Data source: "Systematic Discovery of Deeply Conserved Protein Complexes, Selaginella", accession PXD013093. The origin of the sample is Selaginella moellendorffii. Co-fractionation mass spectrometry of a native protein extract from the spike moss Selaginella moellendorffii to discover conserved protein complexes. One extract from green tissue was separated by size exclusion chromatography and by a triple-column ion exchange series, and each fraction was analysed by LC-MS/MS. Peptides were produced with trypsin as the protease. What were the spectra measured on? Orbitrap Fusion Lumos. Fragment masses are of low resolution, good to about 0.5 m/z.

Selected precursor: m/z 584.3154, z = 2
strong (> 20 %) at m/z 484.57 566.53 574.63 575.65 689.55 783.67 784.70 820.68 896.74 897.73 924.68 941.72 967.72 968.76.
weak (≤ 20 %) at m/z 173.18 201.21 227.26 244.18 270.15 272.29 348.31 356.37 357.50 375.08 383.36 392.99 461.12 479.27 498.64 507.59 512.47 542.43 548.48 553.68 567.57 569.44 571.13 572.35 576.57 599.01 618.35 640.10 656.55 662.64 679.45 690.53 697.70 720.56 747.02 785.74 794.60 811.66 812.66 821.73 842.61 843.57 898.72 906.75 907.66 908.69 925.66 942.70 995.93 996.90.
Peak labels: 173.18 = a2+; 201.21 = b2+; 227.26 = y2-NH3+; 348.31 = b3+; 357.50 = y3+; 479.27 = b4+; 484.57 = y8++; 542.43 = y5+; 575.65 = prec-H2O++; 689.55 = y6+; 690.53 = y6+ isotope; 794.60 = b7-NH3+; 811.66 = b7+; 812.66 = b7+ isotope; 820.68 = y7+; 821.73 = y7+ isotope; 907.66 = b8-NH3+; 908.69 = b8-NH3+ isotope; 924.68 = b8+; 925.66 = b8+ isotope; 967.72 = y8+; 968.76 = y8+ isotope
Top hit: SIFMFNALPK
Certainty: 0.99
Elemental formula: C56H86N12O13S
Theoretical neutral mass: 1166.6158 Da
Bond coverage: 6 of 9
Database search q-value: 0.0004
Precursor neutral mass: 1166.616 Da
Stretches of unproven order: S1-I2, N6-A7, P9-K10